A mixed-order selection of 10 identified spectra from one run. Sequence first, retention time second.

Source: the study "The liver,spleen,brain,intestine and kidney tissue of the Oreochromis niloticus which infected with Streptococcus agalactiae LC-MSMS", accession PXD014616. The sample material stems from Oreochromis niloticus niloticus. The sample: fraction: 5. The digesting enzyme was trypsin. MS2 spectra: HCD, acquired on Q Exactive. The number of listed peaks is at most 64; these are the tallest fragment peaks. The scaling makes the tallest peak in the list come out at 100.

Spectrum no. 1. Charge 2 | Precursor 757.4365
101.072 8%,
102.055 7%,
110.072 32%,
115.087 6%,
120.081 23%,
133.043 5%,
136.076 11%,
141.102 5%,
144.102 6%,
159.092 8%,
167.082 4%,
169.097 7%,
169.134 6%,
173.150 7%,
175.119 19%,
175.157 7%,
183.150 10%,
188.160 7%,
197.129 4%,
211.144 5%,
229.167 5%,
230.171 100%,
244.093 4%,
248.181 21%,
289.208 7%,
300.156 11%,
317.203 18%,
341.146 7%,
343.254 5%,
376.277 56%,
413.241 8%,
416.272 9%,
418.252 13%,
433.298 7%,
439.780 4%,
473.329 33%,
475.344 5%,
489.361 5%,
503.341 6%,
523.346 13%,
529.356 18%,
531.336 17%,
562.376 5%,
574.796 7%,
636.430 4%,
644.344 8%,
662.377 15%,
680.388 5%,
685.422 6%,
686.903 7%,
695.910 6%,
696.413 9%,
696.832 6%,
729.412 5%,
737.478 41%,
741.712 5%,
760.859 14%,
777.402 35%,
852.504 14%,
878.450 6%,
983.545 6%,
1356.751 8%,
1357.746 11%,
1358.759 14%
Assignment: [TMT6plex]-STLMN[Deamidated]TLFK[TMT6plex], 0.90
Peak labels: [(376.277, "y1"), (523.346, "y2"), (636.430, "y3"), (737.478, "y4"), (852.504, "y5"), (983.545, "y6"), (317.203, "b1"), (418.252, "b2"), (531.336, "b3"), (662.377, "b4"), (777.402, "b5"), (878.450, "b6"), (289.208, "a1"), (503.341, "a3"), (120.081, "imm F"), (230.171, "intact tag")]
Elution time: 67.9 minutes

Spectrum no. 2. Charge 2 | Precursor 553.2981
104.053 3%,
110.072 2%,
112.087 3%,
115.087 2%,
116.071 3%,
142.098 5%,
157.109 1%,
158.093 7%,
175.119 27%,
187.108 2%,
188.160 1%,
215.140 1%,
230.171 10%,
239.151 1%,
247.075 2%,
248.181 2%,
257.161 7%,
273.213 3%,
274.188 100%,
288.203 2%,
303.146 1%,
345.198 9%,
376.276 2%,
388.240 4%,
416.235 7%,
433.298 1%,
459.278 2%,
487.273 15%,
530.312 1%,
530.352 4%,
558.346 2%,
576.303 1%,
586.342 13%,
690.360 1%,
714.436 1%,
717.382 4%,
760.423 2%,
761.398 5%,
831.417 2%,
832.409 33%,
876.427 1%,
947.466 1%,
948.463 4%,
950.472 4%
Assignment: [TMT6plex]-N[Deamidated]AAVMDVR, 0.99
Peak labels: [(175.119, "y1"), (274.188, "y2"), (690.360, "y6"), (761.398, "y7"), (345.198, "b1"), (416.235, "b2"), (487.273, "b3"), (586.342, "b4"), (717.382, "b5"), (832.409, "b6"), (157.109, "y1-H2O"), (158.093, "y1-NH3"), (257.161, "y2-NH3"), (388.240, "a2"), (459.278, "a3"), (558.346, "a4"), (247.075, "internal MD"), (104.053, "imm M"), (112.087, "imm R-NH3"), (230.171, "intact tag")]
Elution time: 36.4 minutes

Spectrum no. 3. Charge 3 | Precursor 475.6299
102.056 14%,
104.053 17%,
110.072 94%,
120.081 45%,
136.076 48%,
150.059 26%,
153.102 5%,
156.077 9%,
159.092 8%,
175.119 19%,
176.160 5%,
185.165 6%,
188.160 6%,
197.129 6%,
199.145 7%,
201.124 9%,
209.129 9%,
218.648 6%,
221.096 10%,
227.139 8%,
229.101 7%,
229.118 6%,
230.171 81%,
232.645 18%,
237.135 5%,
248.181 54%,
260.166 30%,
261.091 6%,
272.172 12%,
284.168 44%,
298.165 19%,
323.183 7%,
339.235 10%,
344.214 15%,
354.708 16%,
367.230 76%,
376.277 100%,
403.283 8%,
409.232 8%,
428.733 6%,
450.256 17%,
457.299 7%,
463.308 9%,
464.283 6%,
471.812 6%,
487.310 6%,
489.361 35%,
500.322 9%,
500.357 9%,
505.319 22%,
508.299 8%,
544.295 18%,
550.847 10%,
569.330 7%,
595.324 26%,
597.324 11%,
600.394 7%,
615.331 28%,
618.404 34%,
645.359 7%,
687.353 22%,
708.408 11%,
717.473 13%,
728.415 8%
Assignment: [TMT6plex]-HPMLVELK[TMT6plex], 0.99
Peak labels: [(376.277, "y1"), (489.361, "y2"), (618.404, "y3"), (717.473, "y4"), (367.230, "b1"), (464.283, "b2"), (232.645, "b2^2+"), (595.324, "b3"), (298.165, "b3^2+"), (708.408, "b4"), (354.708, "b4^2+"), (600.394, "y3-H2O"), (339.235, "a1"), (102.056, "imm E"), (104.053, "imm M"), (110.072, "imm H"), (230.171, "intact tag")]
Elution time: 47.5 minutes

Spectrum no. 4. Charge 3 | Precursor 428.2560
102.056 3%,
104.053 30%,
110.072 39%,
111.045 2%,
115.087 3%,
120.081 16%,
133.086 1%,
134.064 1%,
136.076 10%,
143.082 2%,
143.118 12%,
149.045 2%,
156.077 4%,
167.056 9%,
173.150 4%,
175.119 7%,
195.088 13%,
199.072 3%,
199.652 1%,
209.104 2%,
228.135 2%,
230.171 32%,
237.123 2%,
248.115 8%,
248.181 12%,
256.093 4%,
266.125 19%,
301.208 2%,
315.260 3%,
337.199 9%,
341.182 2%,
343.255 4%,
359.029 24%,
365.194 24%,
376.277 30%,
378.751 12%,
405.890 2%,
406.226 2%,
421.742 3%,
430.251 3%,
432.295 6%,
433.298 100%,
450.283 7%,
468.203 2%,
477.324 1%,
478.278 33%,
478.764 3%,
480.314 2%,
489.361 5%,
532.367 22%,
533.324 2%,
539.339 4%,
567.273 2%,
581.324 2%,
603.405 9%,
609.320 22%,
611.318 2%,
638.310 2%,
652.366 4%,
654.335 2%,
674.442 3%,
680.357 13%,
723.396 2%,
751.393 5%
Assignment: HGAVIMAAVGK[TMT6plex], 0.99
Peak labels: [(376.277, "y1"), (433.298, "y2"), (532.367, "y3"), (603.405, "y4"), (674.442, "y5"), (195.088, "b2"), (266.125, "b3"), (365.194, "b4"), (478.278, "b5"), (609.320, "b6"), (680.357, "b7"), (751.393, "b8"), (248.115, "b3-H2O"), (337.199, "a4"), (450.283, "a5"), (581.324, "a6"), (652.366, "a7"), (723.396, "a8"), (115.087, "internal AA-CO"), (143.082, "internal AA"), (228.135, "internal GAV"), (104.053, "imm M"), (110.072, "imm H"), (230.171, "intact tag")]
Elution time: 34.6 minutes

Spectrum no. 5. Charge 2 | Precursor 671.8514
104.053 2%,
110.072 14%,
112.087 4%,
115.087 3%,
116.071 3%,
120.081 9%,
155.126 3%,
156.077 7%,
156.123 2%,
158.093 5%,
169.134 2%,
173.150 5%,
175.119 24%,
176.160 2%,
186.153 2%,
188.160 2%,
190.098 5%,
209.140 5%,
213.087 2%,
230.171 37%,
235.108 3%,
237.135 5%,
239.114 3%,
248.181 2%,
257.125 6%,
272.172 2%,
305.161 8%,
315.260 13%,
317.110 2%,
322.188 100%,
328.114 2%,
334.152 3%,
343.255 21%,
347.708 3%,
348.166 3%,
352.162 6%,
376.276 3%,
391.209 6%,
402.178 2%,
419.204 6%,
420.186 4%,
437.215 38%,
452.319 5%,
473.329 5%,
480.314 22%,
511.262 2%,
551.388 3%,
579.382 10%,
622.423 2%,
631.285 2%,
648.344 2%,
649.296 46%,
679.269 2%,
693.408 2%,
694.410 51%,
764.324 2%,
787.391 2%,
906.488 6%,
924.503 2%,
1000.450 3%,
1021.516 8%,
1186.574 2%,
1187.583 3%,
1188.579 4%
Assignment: [TMT6plex]-LHVDPDN[Deamidated]FR, 0.99
Peak labels: [(175.119, "y1"), (322.188, "y2"), (437.215, "y3"), (649.296, "y5"), (764.324, "y6"), (1000.450, "y8"), (343.255, "b1"), (480.314, "b2"), (579.382, "b3"), (694.410, "b4"), (347.708, "b4^2+"), (906.488, "b6"), (1021.516, "b7"), (511.262, "b7^2+"), (158.093, "y1-NH3"), (305.161, "y2-NH3"), (419.204, "y3-H2O"), (420.186, "y3-NH3"), (631.285, "y5-H2O"), (315.260, "a1"), (452.319, "a2"), (551.388, "a3"), (209.140, "internal HV-CO"), (213.087, "internal DP"), (237.135, "internal HV"), (328.114, "internal DPD"), (352.162, "internal HVD"), (110.072, "imm H"), (112.087, "imm R-NH3"), (120.081, "imm F"), (230.171, "intact tag")]
Elution time: 44.8 minutes

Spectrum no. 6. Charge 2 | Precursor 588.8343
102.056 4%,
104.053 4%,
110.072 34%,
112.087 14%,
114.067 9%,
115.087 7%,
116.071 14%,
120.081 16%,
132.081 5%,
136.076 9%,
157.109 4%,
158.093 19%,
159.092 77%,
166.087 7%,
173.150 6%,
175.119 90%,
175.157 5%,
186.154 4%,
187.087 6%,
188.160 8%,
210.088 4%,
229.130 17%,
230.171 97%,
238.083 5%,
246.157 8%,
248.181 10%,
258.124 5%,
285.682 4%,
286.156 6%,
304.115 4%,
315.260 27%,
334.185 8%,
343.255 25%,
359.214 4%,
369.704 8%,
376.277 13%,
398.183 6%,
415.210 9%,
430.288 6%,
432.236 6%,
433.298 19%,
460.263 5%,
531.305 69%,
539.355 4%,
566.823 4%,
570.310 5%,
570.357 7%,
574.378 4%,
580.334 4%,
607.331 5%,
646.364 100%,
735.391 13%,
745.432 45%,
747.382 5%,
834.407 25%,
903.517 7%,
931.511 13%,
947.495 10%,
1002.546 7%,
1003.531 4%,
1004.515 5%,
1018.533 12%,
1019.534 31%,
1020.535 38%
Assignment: [TMT6plex]-ISTDVWAR, 0.99
Peak labels: [(175.119, "y1"), (246.157, "y2"), (432.236, "y3"), (531.305, "y4"), (747.382, "y6"), (834.407, "y7"), (343.255, "b1"), (430.288, "b2"), (646.364, "b4"), (745.432, "b5"), (931.511, "b6"), (1002.546, "b7"), (157.109, "y1-H2O"), (158.093, "y1-NH3"), (229.130, "y2-NH3"), (415.210, "y3-NH3"), (315.260, "a1"), (903.517, "a6"), (258.124, "internal WA"), (286.156, "internal VW"), (304.115, "internal STD"), (112.087, "imm R-NH3"), (159.092, "imm W"), (230.171, "intact tag")]
Elution time: 52.4 minutes

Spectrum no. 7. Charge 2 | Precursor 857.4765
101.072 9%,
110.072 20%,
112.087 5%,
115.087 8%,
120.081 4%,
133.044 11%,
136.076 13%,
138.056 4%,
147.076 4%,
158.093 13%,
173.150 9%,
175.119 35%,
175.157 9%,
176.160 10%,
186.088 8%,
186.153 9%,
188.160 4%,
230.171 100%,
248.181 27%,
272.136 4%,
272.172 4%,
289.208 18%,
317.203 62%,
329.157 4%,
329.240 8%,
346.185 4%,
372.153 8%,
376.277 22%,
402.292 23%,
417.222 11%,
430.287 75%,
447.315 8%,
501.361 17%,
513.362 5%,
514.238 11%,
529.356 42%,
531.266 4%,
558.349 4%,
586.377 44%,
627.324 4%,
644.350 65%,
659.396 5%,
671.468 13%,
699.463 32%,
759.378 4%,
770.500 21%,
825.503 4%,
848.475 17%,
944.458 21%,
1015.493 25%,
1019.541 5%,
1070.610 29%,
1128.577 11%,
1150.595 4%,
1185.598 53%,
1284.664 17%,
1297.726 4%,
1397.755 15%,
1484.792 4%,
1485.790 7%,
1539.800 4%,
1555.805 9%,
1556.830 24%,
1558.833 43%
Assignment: [TMT6plex]-SLVGIAGQDLNAGNR, 0.99
Peak labels: [(175.119, "y1"), (346.185, "y3"), (417.222, "y4"), (531.266, "y5"), (644.350, "y6"), (759.378, "y7"), (944.458, "y9"), (1015.493, "y10"), (1128.577, "y11"), (1185.598, "y12"), (1284.664, "y13"), (1397.755, "y14"), (317.203, "b1"), (430.287, "b2"), (529.356, "b3"), (586.377, "b4"), (699.463, "b5"), (770.500, "b6"), (1070.610, "b9"), (1297.726, "b11"), (158.093, "y1-NH3"), (272.136, "y2-NH3"), (329.157, "y3-NH3"), (514.238, "y5-NH3"), (627.324, "y6-NH3"), (289.208, "a1"), (402.292, "a2"), (501.361, "a3"), (671.468, "a5"), (848.475, "precursor-H2O^2+"), (186.088, "internal GQ"), (372.153, "internal AGQD"), (101.072, "imm Q"), (112.087, "imm R-NH3"), (230.171, "intact tag")]
Elution time: 55.5 minutes

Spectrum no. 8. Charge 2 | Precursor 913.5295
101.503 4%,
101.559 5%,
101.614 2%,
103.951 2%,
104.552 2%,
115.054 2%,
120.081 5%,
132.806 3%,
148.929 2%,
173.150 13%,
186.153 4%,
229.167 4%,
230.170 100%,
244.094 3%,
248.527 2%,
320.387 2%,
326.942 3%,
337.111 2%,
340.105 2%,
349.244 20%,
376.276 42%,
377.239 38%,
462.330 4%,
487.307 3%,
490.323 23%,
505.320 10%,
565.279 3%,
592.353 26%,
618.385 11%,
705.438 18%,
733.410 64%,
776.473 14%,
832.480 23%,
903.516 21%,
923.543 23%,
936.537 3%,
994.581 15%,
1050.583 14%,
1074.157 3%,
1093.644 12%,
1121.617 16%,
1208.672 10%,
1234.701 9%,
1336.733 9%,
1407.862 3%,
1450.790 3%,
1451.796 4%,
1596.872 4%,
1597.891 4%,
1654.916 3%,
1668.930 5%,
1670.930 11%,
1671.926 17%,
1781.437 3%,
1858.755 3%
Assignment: [TMT6plex]-FLQN[Deamidated]VAFALSEK[TMT6plex], 0.99
Peak labels: [(376.276, "y1"), (505.320, "y2"), (592.353, "y3"), (705.438, "y4"), (776.473, "y5"), (923.543, "y6"), (994.581, "y7"), (1093.644, "y8"), (1208.672, "y9"), (1336.733, "y10"), (377.239, "b1"), (490.323, "b2"), (618.385, "b3"), (733.410, "b4"), (832.480, "b5"), (903.516, "b6"), (1050.583, "b7"), (1121.617, "b8"), (1234.701, "b9"), (1450.790, "b11"), (487.307, "y2-H2O"), (349.244, "a1"), (462.330, "a2"), (244.094, "internal QN[Deamidated]"), (120.081, "imm F"), (230.170, "intact tag"), (1451.796, "b11 iso1")]
Elution time: 90.6 minutes

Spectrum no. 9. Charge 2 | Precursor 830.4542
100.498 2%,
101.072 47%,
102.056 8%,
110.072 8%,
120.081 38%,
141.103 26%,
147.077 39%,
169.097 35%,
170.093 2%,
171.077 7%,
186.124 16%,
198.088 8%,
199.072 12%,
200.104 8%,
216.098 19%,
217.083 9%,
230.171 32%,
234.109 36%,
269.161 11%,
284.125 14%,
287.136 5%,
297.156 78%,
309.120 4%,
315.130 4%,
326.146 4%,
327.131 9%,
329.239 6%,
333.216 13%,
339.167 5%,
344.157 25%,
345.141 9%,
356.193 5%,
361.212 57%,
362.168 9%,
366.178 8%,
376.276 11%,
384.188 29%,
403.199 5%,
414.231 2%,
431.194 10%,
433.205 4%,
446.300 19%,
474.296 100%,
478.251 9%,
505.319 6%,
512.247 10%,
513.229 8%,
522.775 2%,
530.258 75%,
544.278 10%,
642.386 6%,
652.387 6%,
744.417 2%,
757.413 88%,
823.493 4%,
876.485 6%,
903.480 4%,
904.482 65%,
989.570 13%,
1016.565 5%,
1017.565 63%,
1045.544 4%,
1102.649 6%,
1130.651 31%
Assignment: [TMT6plex]-MIPADFLIPAQSQ, 0.99
Peak labels: [(147.077, "y1"), (234.109, "y2"), (362.168, "y3"), (433.205, "y4"), (530.258, "y5"), (361.212, "b1"), (474.296, "b2"), (642.386, "b4"), (757.413, "b5"), (904.482, "b6"), (1017.565, "b7"), (1130.651, "b8"), (216.098, "y2-H2O"), (217.083, "y2-NH3"), (344.157, "y3-H2O"), (345.141, "y3-NH3"), (512.247, "y5-H2O"), (513.229, "y5-NH3"), (333.216, "a1"), (446.300, "a2"), (876.485, "a6"), (989.570, "a7"), (1102.649, "a8"), (141.103, "internal PA-CO"), (169.097, "internal PA"), (200.104, "internal AQ"), (284.125, "internal PAD"), (287.136, "internal AQS"), (297.156, "internal PAQ"), (384.188, "internal PAQS"), (431.194, "internal PADF"), (544.278, "internal PADFL"), (101.072, "imm Q"), (120.081, "imm F"), (230.171, "intact tag")]
Elution time: 89.8 minutes

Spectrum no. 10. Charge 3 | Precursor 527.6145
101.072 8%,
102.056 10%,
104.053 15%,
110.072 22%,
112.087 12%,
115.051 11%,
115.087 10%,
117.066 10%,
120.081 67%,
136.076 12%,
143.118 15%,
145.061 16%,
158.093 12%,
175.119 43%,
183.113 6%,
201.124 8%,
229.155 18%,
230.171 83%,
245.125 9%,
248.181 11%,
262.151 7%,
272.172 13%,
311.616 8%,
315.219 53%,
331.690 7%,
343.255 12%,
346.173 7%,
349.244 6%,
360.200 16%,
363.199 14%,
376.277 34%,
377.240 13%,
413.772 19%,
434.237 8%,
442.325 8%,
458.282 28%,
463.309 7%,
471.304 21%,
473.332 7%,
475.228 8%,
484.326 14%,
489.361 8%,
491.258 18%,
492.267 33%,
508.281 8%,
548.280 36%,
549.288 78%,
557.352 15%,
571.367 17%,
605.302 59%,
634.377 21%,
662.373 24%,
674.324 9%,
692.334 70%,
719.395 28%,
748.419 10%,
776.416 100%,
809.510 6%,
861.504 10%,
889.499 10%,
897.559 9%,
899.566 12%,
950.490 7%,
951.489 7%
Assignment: [TMT6plex]-FDGIGGLSGGGATSR, 0.99
Peak labels: [(175.119, "y1"), (262.151, "y2"), (363.199, "y3"), (434.237, "y4"), (491.258, "y5"), (548.280, "y6"), (605.302, "y7"), (692.334, "y8"), (377.240, "b1"), (492.267, "b2"), (549.288, "b3"), (662.373, "b4"), (719.395, "b5"), (776.416, "b6"), (889.499, "b7"), (158.093, "y1-NH3"), (245.125, "y2-NH3"), (346.173, "y3-NH3"), (674.324, "y8-H2O"), (349.244, "a1"), (634.377, "a4"), (748.419, "a6"), (861.504, "a7"), (115.051, "internal GG"), (117.066, "internal SG-CO"), (145.061, "internal SG"), (183.113, "internal LS-H2O"), (201.124, "internal LS"), (112.087, "imm R-NH3"), (120.081, "imm F"), (230.171, "intact tag")]
Elution time: 55.1 minutes